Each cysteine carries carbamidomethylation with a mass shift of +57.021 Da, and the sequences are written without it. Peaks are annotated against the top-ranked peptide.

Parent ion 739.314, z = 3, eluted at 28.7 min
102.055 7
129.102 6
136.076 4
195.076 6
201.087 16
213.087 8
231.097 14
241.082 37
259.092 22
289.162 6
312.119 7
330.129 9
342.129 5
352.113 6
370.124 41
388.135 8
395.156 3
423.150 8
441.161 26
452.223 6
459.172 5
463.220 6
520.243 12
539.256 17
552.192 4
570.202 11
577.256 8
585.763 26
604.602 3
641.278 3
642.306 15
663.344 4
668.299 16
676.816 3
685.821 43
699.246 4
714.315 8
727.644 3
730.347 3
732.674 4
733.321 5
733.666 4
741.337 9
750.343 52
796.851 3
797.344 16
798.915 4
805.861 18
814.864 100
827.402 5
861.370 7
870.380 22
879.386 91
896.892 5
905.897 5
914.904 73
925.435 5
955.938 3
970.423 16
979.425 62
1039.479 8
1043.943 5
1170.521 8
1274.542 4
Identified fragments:
289.16: y3 +GGR
452.22: y4 +Y
539.26: y5 +S
668.30: y6 +E
797.34: y7 +E
925.44: y8 +K
463.22: y8++
1039.48: y9 +N
520.24: y9++
1170.52: y10 +M
585.76: y10++
642.31: y11++ +L
685.82: y12++ +S
750.34: y13++ +E
814.86: y14++ +E
879.39: y15++ +E
914.90: y16++ +A
979.43: y17++ +E
1043.94: y18++ +E
259.09: b2 +EE
388.14: b3 +E
459.17: b4 +A
577.26: y10-NH3++
676.82: y12-H2O++
741.34: y13-H2O++
805.86: y14-H2O++
870.38: y15-H2O++
905.90: y16-H2O++
970.42: y17-H2O++
241.08: b2-H2O
370.12: b3-H2O
441.16: b4-H2O
570.20: b5-H2O
699.25: b6-H2O
102.06: a1
231.10: a2
201.09: int(EA)
312.12: int(EEA-H2O)
330.13: int(EEA)
136.08: Y immonium
Sequence: EEEAEEESLMNKEESYGGR
Estimated confidence: firm
PTMs: none
Theoretical neutral mass: 2214.9223 Da
Explained intensity: 88%
Backbone bonds with an ion: 16 of 18
Neutral mass: 2214.920 Da
Residues whose order the peaks leave open: G17-R19

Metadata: Recorded for this sample: run type: standard. The fragments were produced by HCD. The sample consists of synthetic peptides.